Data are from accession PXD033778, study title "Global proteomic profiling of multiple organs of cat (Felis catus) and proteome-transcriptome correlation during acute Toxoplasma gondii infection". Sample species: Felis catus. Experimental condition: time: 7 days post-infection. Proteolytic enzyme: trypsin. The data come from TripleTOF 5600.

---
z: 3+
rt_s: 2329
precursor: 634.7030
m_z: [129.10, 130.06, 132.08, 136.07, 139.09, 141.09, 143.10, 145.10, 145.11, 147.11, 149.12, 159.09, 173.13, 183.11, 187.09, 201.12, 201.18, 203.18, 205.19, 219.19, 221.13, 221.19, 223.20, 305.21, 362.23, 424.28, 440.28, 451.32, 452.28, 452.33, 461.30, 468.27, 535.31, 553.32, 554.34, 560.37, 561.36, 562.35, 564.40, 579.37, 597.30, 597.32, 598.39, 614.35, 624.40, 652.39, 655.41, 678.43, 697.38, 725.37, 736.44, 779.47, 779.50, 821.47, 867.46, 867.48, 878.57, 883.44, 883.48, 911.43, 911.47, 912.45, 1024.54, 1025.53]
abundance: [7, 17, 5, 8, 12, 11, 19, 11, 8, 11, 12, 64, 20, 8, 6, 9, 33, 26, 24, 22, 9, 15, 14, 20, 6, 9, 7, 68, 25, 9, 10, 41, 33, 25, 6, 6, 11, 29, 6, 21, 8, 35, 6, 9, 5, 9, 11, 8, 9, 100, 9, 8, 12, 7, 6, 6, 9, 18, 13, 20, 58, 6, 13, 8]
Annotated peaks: 451.32: y1 +K(itraq8), 579.37: y2 +Q, 779.50: y4 +TV, 878.57: y5 +V, 468.27: b1 +(itraq8)-Y, 597.32: b2 +E, 725.37: b3 +Q, 911.47: b4 +W, 1024.54: b5 +I, 561.36: y2-H2O, 562.35: y2-NH3, 440.28: a1, 697.38: a3, 173.13: internal VT-CO, 183.11: internal VT-H2O, 201.12: internal VT, 136.07: Y immonium, 159.09: W immonium, 305.21: intact tag
Peptide: (itraq8)-YEQWIVTVQK(itraq8) (secure, 99%)
Mods: an iTRAQ 8-plex tag on the N-terminus and an iTRAQ 8-plex tag on K10
Molecular formula: C75[13C]14H140N20[15N]2O23
Calculated mass: 1901.0872 Da
Precursor mass error: -0.0 ppm
Cleavages seen: 8 of 9
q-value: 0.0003
Source protein: RNA helicase (DNAI3, A0ABI7X8E1)
Protein positions: 468-477
Taxon: Felis catus
Residues the ladder does not order: T7-V8